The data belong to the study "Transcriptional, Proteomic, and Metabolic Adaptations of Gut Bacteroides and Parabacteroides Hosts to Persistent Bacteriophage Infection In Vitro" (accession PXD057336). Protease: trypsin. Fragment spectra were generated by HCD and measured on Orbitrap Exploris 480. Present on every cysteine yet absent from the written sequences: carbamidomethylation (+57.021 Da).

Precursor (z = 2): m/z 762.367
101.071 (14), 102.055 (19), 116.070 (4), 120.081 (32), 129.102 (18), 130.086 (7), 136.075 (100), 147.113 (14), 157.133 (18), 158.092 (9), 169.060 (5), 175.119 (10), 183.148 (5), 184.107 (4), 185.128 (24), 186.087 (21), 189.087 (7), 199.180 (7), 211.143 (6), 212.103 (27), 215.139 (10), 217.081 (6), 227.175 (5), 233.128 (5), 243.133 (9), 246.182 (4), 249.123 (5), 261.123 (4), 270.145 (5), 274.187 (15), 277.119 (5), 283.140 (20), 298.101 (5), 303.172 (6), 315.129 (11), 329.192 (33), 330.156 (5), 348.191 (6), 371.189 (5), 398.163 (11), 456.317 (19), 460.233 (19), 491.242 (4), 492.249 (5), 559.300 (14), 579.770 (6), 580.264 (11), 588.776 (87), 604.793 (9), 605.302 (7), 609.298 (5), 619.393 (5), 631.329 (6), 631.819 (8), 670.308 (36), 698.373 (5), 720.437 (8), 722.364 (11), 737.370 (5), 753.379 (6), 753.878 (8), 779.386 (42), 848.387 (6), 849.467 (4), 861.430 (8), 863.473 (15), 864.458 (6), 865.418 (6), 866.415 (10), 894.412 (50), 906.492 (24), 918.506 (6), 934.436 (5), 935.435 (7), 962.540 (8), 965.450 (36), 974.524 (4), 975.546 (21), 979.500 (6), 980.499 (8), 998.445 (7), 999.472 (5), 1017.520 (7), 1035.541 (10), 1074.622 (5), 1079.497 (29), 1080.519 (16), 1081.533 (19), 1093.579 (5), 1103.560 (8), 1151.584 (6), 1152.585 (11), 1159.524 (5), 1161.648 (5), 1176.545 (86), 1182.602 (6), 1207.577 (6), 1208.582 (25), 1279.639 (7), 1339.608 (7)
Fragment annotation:
- Y immonium, 136.075
- a2, 157.133
- y1-NH3, 158.092
- y1, 175.119
- internal PN-CO, 184.107
- b2, 185.128
- internal NA, 186.087
- internal PN, 212.103
- internal YP-CO, 233.128
- internal YP, 261.123
- internal PNA, 283.140
- y3, 329.192
- b3, 348.191
- internal PNAN[Deamidated], 398.163
- y4, 460.233
- y5, 559.300
- y11-NH3²⁺, 580.264
- y11²⁺, 588.776
- y12²⁺, 670.308
- y6, 722.364
- y7, 779.386
- y8, 894.412
- y10, 1079.497
- y11-NH3, 1159.524
- y11, 1176.545
- y12, 1339.608
Assignment: ALYPNAN[Deamidated]GYVMPGR
Estimated probability: 0.99
Theoretical neutral mass: 1522.7238 Da; Intensity explained: 51%; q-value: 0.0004; Measured neutral mass: 1522.719 Da; Order not fixed by the main ion series: A1-L2, N5-A6, P12-G13